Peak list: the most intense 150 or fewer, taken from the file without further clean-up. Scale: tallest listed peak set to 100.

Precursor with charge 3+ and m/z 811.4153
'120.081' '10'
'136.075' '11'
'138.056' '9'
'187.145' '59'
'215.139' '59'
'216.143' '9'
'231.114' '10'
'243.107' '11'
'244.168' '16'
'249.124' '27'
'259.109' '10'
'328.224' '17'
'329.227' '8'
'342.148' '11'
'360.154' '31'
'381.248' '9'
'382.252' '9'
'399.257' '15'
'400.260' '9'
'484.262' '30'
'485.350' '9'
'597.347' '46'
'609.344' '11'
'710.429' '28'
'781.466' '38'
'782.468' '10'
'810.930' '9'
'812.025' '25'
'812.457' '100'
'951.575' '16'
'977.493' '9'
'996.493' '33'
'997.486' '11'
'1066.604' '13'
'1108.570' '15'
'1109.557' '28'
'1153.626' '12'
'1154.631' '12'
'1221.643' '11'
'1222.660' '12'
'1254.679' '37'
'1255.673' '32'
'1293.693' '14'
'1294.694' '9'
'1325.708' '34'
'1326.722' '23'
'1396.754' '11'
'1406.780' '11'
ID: EFTLTAMNQAATSDGIALLTAHR (confidence 0.90)
Modifications: none
Calculated monoisotopic mass: 2431.2166 Da
Intensity explained: 61%
Organism: Brucella abortus
Measured neutral mass: 2431.224 Da
Explained peaks: y(4) (484.262), y(5) (597.347), y(6) (710.429), y(7) (781.466), y(9) (951.575), y(10) (1066.604), y(11) (1153.626), y(12) (1254.679), y(13) (1325.708), y(14) (1396.754), b(2)-18 (259.109), b(3)-18 (360.154), a(2) (249.124), TL-28 internal (187.145), TL internal (215.139), NQ internal (243.107), LLT internal (328.224), ALLT internal (399.257), Imm-F (120.081), TL internal iso1 (216.143), LLT internal iso1 (329.227), y(7) iso1 (782.468), y(11) iso1 (1154.631), y(12) iso1 (1255.673), y(13) iso1 (1326.722)

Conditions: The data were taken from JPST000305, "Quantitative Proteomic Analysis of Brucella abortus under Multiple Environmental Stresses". The origin of the sample is Brucella abortus. Experimental condition: strain: 104-M; material: cells. The digest was prepared with trypsin. Spectra from Q Exactive.